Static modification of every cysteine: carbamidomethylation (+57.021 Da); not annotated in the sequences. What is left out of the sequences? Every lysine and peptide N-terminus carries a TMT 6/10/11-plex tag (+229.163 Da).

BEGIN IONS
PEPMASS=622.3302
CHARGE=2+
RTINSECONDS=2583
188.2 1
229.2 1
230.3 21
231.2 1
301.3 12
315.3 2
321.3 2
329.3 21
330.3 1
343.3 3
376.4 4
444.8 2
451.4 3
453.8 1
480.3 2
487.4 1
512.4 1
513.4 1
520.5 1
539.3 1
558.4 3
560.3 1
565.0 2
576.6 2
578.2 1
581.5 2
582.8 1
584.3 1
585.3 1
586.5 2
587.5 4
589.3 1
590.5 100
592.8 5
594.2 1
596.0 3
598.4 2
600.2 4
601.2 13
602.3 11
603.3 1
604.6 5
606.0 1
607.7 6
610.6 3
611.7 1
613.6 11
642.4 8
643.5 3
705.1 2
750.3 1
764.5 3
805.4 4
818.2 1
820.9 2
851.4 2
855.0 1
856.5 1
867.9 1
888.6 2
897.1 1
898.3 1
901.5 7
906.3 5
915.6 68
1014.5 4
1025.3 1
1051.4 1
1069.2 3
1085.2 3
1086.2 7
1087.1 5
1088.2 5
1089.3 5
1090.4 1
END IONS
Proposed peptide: VPSEYTYR
Reliability: 99%
Mods: only the fixed ones
Bonds covered: 3 of 7
Organism: Homo sapiens
Observed mass: 1242.646 Da
Marked peaks:
- 602.3: y4
- 915.6: y7
- 329.3: b1
- 642.4: b4
- 805.4: b5
- 301.3: a1
- 613.6: p-H2O²⁺
- 603.3: y4+i
- 643.5: b4+i

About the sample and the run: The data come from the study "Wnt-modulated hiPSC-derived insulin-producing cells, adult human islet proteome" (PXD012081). organism=Homo sapiens. The sample: run type: fraction series; material: hiPSC-derived pancreatic endocrine cells and adult pancreatic islets (mixed in TMT pool); extract: basic pH reversed-phase peptide fraction. Protein cleavage by trypsin. The spectra come from Orbitrap Fusion, and fragmentation was by CID. Fragment masses are of low resolution, good to about 0.5 m/z.